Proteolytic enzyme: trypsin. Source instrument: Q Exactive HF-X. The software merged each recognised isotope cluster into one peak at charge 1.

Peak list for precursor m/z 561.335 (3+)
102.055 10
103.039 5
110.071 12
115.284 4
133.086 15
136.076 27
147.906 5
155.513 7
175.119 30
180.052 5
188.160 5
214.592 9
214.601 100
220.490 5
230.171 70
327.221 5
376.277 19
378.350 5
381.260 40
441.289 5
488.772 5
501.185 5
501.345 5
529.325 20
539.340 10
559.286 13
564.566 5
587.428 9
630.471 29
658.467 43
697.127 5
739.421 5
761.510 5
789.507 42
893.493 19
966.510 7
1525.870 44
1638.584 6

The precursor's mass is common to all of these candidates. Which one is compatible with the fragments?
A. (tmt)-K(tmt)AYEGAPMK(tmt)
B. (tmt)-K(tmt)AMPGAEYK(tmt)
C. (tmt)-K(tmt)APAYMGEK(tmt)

(tmt)-K(tmt)AMPGAEYK(tmt), candidate B.

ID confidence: very high, 99%
What each peak is:
* 230.171 = intact tag
* 658.467 = b2
* 789.507 = b3
* 630.471 = a2
* 136.076 = immonium Y
* 376.277 = y1
* 893.493 = y6
* 539.340 = y2
* 102.055 = immonium E
* 587.428 = b1
* 739.421 = y4
* 761.510 = a3